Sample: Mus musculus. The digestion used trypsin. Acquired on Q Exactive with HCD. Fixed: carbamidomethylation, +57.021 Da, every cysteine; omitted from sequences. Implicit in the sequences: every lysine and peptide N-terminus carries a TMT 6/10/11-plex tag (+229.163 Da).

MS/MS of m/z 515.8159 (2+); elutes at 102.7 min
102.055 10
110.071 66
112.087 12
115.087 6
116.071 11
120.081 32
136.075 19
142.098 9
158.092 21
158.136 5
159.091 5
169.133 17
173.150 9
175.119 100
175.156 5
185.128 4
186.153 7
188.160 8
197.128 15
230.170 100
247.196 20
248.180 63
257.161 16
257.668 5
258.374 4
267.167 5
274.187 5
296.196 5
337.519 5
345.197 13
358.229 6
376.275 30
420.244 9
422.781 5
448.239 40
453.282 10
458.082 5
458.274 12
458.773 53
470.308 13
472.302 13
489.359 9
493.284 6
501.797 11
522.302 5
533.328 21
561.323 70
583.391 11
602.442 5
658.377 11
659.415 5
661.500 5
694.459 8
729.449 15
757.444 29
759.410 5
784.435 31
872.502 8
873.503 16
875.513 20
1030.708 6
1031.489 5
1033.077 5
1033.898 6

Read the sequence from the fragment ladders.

The precursor at m/z 515.8159, charge 2+, has a neutral mass of 1029.617 Da.

y ions read from the C-terminal end; the starting point is water plus a proton (19.018):
y1 175.119: +156.101 = R
y2 274.187: +99.068 = V
y4 470.308: +196.121 = possibly P + V (order not shown)
y5 583.391: +113.083 = L/I
From the last y ion up to MH+: 447.23 = possibly A + M(+15.99), or M + S, after taking off the terminal +229.16 (order not shown)

Reading from the N-terminal end, the b series starts at a proton (1.007):
b2 448.239: +447.232 = possibly A + M(+15.99), or M + S, after taking off the terminal +229.16 (order not shown)
b3 561.323: +113.084 = L/I
b4 658.377: +97.054 = P
b5 757.444: +99.067 = V
From the last b ion to the whole peptide (MH+ - H2O): 255.17 = possibly R + V (order not shown)

Putting the steps together: (447.232 Da)LPVVR. This is not a full sequence. L = Leu or Ile.

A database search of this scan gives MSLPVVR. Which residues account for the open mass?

447.232 Da is [TMT6plex]-MS, whose residues add up to 447.235.
Its calculated mass is 1029.621 Da, and the precursor gives 1029.617.

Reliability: 95%
Interpreted peaks:
175.119	y1
274.187	y2
470.308	y4
583.391	y5
448.239	b2
561.323	b3
658.377	b4
757.444	b5
158.092	y1-NH3
257.161	y2-NH3
453.282	y4-NH3
420.244	a2
533.328	a3
729.449	a5
296.196	internal-PVV
112.087	imm. R-NH3
230.170	whole tag